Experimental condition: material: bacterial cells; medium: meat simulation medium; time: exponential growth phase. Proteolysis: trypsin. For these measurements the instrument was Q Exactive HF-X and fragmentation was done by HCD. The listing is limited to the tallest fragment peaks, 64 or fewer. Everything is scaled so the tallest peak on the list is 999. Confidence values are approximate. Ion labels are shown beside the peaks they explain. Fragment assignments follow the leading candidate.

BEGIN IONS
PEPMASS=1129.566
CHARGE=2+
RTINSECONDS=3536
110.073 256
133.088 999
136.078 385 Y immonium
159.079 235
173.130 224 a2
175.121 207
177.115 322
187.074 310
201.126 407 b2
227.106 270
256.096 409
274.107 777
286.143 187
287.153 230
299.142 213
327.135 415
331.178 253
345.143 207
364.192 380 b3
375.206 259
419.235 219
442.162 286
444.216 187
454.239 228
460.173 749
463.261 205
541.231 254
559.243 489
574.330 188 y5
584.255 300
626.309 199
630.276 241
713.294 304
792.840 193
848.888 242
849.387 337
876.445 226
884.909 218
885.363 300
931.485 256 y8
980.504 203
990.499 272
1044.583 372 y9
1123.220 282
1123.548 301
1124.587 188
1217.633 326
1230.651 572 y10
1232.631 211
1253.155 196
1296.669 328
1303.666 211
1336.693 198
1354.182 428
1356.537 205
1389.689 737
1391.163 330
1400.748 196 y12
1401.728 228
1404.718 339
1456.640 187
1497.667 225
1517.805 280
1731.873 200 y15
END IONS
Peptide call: TVYYSEN(deam)GLWLEEVQEGIK, 85%; anything else, 15%
Elemental formula: C103H152N22O35
Bond coverage: 8 of 18
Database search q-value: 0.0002
Protein match: Glycine cleavage system protein H (RAK27_00460, A0AAW9K459)
Order not shown by the fragments: T1-V2, S5-N7, G8-L9, E12-V14, Q15-K19